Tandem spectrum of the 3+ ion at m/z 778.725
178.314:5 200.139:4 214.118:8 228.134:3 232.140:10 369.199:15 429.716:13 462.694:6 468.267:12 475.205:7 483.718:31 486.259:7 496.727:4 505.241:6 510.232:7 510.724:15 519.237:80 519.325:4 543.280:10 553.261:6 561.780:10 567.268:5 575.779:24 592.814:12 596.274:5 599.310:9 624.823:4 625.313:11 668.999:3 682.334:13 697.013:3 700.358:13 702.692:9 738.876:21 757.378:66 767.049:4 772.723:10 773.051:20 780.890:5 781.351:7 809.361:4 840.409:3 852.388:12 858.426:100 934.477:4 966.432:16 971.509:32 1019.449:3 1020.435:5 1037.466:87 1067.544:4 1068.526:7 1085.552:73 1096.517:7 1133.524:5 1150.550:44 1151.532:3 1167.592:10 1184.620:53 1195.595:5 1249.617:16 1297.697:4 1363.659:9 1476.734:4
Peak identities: 232.140 (y2 +GR); 369.199 (y3 +H); 468.267 (y4 +V); 599.310 (y5 +M); 700.358 (y6 +T); 757.378 (y7 +G); 858.426 (y8 +T); 429.716 (y8^2); 971.509 (y9 +L); 486.259 (y9^2); 1085.552 (y10 +N); 543.280 (y10^2); 1184.620 (y11 +V); 592.814 (y11^2); 1297.697 (y12 +I); 934.477 (y18^2); 702.692 (y20^3 +TH); 596.274 (b5); 781.351 (b7 +NA); 852.388 (b8 +A); 966.432 (b9 +N); 483.718 (b9^2); 1037.466 (b10 +A); 519.237 (b10^2); 1150.550 (b11 +I); 575.779 (b11^2); 1249.617 (b12 +V); 625.313 (b12^2); 1363.659 (b13 +N); 682.334 (b13^2); 1476.734 (b14 +L); 738.876 (b14^2); 840.409 (y8-18); 1067.544 (y10-18); 1068.526 (y10-17); 1167.592 (y11-17); 475.205 (b9-17^2); 1019.449 (b10-18); 1020.435 (b10-17); 510.232 (b10-18^2); 510.724 (b10-17^2); 1133.524 (b11-17); 567.268 (b11-17^2); 780.890 (b15-17^2); 772.723 (p-18^3); 773.051 (p-17^3); 200.139 (int NL-28); 214.118 (int VN); 228.134 (int NL)
Putative peptide: LDTHENAANAIVNLTGTMVHGR (confidence 99%)
Molecular formula: C97H160N32O33S
Intensity explained: 93%
Cleavages seen: 17 of 21
Precursor neutral mass: 2333.153 Da

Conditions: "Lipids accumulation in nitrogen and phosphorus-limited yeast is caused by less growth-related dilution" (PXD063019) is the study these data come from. The study's record names Yarrowia lipolytica and Rhodotorula toruloides. The peptides result from digestion with trypsin. Fragmentation by HCD.